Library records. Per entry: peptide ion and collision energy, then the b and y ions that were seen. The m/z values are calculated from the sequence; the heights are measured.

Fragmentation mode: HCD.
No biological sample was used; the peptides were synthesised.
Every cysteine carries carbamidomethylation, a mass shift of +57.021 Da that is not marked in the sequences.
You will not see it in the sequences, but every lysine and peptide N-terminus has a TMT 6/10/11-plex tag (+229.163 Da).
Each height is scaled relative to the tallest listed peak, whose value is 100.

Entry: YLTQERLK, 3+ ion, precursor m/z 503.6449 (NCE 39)
245.184,3% <y2++> | 323.234,40% <y3++>
376.276,100% <y1+> | 387.755,6% <y4++>
393.234,54% <b1+> | 451.785,8% <y5++>
489.360,73% <y2+> | 502.309,16% <y6++>
506.318,62% <b2+> | 510.787,39% <b6++>
558.851,36% <y7++> | 567.329,5% <b7++>
607.365,39% <b3+> | 735.424,19% <b4+>
864.466,14% <b5+> | 1116.694,2% <y7+>

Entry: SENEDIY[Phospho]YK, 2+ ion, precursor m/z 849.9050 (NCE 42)
317.202,38% <b1+> | 376.276,62% <y1+>
446.245,36% <b2+> | 539.339,37% <y2+>
560.288,24% <b3+> | 689.330,18% <b4+>
782.369,14% <y3+> | 804.357,100% <b5+>
895.453,11% <y4+> | 917.441,18% <b6+>
1010.480,4% <y5+> | 1139.522,1% <y6+>
1160.471,6% <b7+> | 1253.565,1% <y7+>
1323.534,1% <b8+>

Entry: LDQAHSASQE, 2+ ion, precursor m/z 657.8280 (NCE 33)
148.060,2% <y1+> | 276.119,15% <y2+>
343.254,5% <b1+> | 363.151,13% <y3+>
365.162,2% <y7++> | 397.722,76% <b5++>
434.188,3% <y4+> | 441.238,100% <b6++>
458.281,35% <b2+> | 476.756,51% <b7++>
520.272,52% <b8++> | 521.220,5% <y5+>
584.301,31% <b9++> | 586.340,26% <b3+>
657.377,89% <b4+> | 729.316,2% <y7+>
794.436,39% <b5+> | 857.375,2% <y8+>
881.468,13% <b6+> | 952.505,11% <b7+>
1039.537,6% <b8+>

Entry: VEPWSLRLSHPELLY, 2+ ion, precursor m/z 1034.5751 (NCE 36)
182.081,6% <y1+> | 295.165,4% <y2+>
329.239,73% <b1+> | 458.281,100% <b2+>
549.319,7% <b7++> | 555.334,4% <b3+>
634.345,11% <y5+> | 649.377,7% <b9++>
664.372,6% <y11++> | 717.906,30% <b10++>
741.413,11% <b4+> | 766.433,6% <b11++>
828.445,10% <b5+> | 830.954,65% <b12++>
887.496,24% <b13++> | 941.529,5% <b6+>
944.038,12% <b14++> | 1434.806,6% <b10+>
1610.869,10% <y13+>